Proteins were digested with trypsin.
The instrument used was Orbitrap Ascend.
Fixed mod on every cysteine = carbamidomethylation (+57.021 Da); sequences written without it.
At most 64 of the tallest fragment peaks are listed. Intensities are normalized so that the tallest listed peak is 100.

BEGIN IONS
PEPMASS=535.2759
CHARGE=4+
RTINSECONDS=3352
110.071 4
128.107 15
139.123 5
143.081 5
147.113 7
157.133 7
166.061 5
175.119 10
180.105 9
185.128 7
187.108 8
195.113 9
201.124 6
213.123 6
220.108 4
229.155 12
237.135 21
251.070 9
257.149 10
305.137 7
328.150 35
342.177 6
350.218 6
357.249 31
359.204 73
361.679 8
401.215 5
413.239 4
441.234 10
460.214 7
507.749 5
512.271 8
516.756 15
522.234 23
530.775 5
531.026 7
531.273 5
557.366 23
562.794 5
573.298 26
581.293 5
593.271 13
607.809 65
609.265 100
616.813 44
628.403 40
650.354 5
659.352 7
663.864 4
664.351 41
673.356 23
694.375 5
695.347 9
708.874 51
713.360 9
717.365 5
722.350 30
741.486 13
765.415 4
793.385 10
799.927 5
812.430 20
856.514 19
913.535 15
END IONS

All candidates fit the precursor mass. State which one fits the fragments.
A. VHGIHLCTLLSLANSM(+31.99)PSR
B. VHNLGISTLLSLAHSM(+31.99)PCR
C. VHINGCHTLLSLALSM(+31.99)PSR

Answer: C (VHINGCHTLLSLALSM(+31.99)PSR).

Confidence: 90%
Annotation:
imm(H): 110.071
int(LA-CO): 157.133
y1: 175.119
y3++: 180.105
int(LA): 185.128
int(LS): 201.124
b2: 237.135
int(SM(+31.99)): 251.070
y5++: 305.137
y3-NH3: 342.177
b3: 350.218
y3: 359.204
y6++: 361.679
b8++: 460.214
b9-H2O++: 507.749
b9++: 516.756
y4: 522.234
parent-H2O++++: 530.775
parent-H2O++++ 13C: 531.026
parent-H2O++++ 13C2: 531.273
b10++: 573.298
b11-H2O++: 607.809
y5: 609.265
b11++: 616.813
b12-H2O++: 664.351
b12++: 673.356
b13++: 708.874
y6: 722.350
b14++: 765.415
y7: 793.385
b15-H2O++: 799.927